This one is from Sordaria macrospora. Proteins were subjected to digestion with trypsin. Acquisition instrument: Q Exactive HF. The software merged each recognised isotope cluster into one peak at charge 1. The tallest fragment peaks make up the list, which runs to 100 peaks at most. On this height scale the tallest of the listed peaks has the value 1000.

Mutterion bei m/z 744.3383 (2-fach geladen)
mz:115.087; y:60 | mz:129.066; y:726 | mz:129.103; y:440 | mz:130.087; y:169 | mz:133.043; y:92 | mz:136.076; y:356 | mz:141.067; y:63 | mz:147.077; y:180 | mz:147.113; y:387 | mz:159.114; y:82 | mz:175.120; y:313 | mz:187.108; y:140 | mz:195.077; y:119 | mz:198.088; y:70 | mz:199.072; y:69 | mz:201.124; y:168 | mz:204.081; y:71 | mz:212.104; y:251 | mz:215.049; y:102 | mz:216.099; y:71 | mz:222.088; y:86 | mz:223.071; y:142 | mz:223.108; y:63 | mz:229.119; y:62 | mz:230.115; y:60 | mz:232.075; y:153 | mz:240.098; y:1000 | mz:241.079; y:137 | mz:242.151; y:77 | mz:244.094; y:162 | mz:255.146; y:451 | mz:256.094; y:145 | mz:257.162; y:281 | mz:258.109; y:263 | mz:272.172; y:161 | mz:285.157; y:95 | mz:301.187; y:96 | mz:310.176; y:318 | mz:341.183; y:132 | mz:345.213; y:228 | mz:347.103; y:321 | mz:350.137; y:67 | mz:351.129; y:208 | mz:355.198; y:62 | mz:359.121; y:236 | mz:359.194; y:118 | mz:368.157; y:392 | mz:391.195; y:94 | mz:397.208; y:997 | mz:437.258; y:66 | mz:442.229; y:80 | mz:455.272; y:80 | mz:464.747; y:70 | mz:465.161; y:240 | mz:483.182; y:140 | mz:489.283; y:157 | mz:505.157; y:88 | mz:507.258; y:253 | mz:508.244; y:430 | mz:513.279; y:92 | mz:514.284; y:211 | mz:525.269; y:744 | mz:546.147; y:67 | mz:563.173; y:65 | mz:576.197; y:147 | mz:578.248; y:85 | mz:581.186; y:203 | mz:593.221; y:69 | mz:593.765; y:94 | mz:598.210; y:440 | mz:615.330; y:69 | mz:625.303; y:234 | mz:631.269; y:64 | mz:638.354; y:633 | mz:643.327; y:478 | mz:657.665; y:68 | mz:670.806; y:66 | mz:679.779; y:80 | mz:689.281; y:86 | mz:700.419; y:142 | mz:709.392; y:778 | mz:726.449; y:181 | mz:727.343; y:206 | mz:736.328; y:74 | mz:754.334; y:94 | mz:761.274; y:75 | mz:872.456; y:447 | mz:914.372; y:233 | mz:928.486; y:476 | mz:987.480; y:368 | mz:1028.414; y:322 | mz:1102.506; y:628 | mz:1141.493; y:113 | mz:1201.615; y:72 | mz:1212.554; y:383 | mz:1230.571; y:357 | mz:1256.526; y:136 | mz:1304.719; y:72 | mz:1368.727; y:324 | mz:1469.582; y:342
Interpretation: EQQDDYAIQSYK
Assignment confidence: 99%
Monoisotopic mass: 1486.6576 Da
Mass error: +3.0 ppm
Intensity explained: 51%
Protein's organism: Sordaria macrospora
Order taken from the database: E1-Q2
Marked peaks: 147.113 [y1], 310.176 [y2], 397.208 [y3], 525.269 [y4], 638.354 [y5], 709.392 [y6], 355.198 [y6^2+], 872.456 [y7], 987.480 [y8], 1102.506 [y9], 1230.571 [y10], 258.109 [b2], 129.103 [y1-H2O], 130.087 [y1-NH3], 507.258 [y4-H2O], 508.244 [y4-NH3], 1212.554 [y10-H2O], 670.806 [y11-H2O^2+], 240.098 [b2-H2O], 241.079 [b2-NH3], 368.157 [b3-H2O], 483.182 [b4-H2O], 598.210 [b5-H2O], 761.274 [b6-H2O], 230.115 [a2], 198.088 [internal QS-H2O], 216.099 [internal QS], 242.151 [internal IQ], 244.094 [internal QD], 350.137 [internal DYA], 359.121 [internal QDD], 465.161 [internal DDYA], 136.076 [Imm-Y]